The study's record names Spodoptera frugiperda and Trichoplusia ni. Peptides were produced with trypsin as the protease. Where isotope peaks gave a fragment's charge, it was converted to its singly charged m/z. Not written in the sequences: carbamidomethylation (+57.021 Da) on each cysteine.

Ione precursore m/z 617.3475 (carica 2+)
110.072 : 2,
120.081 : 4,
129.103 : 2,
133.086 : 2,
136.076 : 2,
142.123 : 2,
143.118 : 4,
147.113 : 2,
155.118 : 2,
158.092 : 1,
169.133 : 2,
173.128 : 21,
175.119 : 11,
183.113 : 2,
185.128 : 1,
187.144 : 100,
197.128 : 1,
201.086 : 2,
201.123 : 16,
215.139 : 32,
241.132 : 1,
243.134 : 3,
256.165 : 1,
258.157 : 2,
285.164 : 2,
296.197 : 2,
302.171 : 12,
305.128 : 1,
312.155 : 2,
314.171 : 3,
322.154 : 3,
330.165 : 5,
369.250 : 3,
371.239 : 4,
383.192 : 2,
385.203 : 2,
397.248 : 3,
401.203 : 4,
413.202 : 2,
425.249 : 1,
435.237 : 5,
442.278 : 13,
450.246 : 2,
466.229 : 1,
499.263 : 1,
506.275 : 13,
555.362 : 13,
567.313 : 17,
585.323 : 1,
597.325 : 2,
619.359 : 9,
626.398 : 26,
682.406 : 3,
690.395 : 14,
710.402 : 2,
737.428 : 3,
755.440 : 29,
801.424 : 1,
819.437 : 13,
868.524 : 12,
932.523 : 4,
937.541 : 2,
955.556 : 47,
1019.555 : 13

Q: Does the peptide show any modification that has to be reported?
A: Yep: oxidation on M10.

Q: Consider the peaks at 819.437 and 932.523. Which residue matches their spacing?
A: The peaks are 113.086 apart, matching leucine or isoleucine (L/I) with residue mass 113.084.

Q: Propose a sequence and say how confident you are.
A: TLSLEAIALM(ox)R - 99%

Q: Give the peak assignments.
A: 187.144 [a2], 955.556 [y9-CH4SO], 215.139 [b2], 755.440 [y7-CH4SO], 626.398 [y6-CH4SO], 173.128 [internal LS-CO], 201.123 [internal LS], 690.395 [y6], 442.278 [y4-CH4SO], 1019.555 [y9], 506.275 [y4], 819.437 [y7], 555.362 [y5-CH4SO], 868.524 [y8-CH4SO], 302.171 [b3], 175.119 [y1], 619.359 [y5], 330.165 [internal SLE], 435.237 [y3], 371.239 [y3-CH4SO], 401.203 [internal SLEA], 932.523 [y8], 243.134 [internal LE], 369.250 [internal AIAL], 314.171 [internal LEA], 322.154 [y2], 397.248 [b4-H2O], 258.157 [y2-CH4SO], 183.113 [internal LS-H2O], 312.155 [internal SLE-H2O], 597.325 [b6-H2O], 201.086 [internal EA], 710.402 [b7-H2O], 256.165 [internal AIA], 305.128 [y2-NH3], 185.128 [internal AI], 158.092 [y1-NH3], 197.128 [b2-H2O], 801.424 [y7-H2O]

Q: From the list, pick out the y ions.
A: y1, y2, y3, y4, y5, y6, y7, y8 and y9.

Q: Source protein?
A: protein kinase C (LOC118263990, A0A9R0CX28, Spodoptera frugiperda), residues 937 to 947; number of other genes with the same peptide: 1.